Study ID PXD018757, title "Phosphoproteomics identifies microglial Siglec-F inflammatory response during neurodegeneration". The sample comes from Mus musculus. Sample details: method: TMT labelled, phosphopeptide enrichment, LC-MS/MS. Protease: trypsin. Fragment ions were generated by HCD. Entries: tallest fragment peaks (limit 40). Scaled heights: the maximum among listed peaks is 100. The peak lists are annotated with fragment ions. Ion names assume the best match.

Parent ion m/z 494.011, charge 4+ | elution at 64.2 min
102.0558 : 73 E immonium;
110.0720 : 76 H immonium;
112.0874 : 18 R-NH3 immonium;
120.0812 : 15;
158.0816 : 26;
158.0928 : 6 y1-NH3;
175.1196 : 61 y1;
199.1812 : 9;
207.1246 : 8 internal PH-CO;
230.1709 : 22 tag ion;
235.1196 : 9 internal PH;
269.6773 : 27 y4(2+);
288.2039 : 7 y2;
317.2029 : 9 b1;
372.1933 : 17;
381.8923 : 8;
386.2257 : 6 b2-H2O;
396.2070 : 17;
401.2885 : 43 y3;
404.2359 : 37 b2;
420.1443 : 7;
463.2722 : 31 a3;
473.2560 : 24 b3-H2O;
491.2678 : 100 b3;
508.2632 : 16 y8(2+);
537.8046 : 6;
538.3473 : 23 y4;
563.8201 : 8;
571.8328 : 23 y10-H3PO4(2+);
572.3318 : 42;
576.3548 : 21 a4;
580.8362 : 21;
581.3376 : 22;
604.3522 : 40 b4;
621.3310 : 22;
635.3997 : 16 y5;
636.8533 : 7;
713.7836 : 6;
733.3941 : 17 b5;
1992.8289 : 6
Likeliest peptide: (tmt)-SSSLEPQRGS(ph)PHLLR
How sure: almost certain
Elemental formula: C78[13C]4H139N25[15N]O28P; Theoretical neutral mass: 1972.0094 Da; Matched intensity: 75%; Bonds covered: 11 of 14; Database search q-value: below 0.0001; Neutral mass: 1972.015 Da